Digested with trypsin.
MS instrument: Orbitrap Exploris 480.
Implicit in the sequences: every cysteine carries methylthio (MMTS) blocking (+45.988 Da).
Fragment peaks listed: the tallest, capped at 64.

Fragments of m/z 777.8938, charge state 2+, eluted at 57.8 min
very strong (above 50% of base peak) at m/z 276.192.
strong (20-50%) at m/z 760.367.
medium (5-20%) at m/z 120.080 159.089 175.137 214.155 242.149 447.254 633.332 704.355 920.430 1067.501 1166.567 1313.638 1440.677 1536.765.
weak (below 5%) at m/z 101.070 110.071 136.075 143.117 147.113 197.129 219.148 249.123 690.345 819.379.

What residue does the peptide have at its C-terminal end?
Lysine, K.

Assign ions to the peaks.
y(1) +K (147.113); y(7) (704.355); y(8) +D (819.379); y(9) +T (920.430); y(10) +F (1067.501); y(11) +V (1166.567); y(12) +F (1313.638); b(2) +QL (242.149); a(1) (101.070); a(2) (214.155); imm F (120.080)

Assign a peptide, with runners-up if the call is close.
QLFVFTDGEVGNTK
Est. probability: 99%
Close rivals: none found